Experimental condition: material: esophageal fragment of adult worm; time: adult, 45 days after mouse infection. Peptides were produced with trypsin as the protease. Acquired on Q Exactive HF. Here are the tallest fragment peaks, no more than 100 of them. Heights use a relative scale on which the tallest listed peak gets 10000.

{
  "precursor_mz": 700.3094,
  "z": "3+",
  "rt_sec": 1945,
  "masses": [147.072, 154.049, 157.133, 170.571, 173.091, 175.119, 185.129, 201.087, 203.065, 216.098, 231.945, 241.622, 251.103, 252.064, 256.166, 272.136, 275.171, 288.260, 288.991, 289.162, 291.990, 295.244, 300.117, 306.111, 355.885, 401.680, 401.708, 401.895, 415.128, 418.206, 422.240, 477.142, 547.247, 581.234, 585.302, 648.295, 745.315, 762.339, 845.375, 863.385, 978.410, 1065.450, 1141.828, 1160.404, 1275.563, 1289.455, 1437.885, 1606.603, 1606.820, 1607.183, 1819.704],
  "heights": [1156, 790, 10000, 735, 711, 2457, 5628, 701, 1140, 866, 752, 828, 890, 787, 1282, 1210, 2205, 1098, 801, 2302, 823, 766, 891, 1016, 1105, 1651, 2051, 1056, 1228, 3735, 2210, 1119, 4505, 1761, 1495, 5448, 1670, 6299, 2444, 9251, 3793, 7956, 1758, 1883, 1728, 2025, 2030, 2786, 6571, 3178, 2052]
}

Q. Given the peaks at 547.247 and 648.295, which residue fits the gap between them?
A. Subtraction gives 101.048, which matches the residue mass of threonine (T) (101.048).

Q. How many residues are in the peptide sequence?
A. Residues: 20.

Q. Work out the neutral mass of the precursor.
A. 2097.906 Da, the result of (m/z minus 1.00728) times 3.

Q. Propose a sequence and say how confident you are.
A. AIAESM(ox)STGGLSDTNTEENR (confidence 99%)

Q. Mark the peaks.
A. 175.119 is y1+, 289.162 is y2+, 418.206 is y3+, 547.247 is y4+, 648.295 is y5+, 762.339 is y6+, 863.385 is y7+, 978.410 is y8+, 1065.450 is y9+, 185.129 is b2+, 256.166 is b3+, 272.136 is y2-NH3+, 745.315 is y6-NH3+, 845.375 is y7-H2O+, 157.133 is a2+, 173.091 is internal-AE-CO, 201.087 is internal-AE, 203.065 is internal-SD, 216.098 is internal-TN

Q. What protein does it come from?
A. Putative importin-beta 3 (A0A3Q0KE26), residues 1045 to 1064.

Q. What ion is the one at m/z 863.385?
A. Peak m/z 863.385 -> y7+: the last 7 residues (TNTEENR), charge 1+.

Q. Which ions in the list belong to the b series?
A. b2 and b3.

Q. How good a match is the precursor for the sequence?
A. With a calculated m/z of 700.3113, the error comes to -2.7 ppm.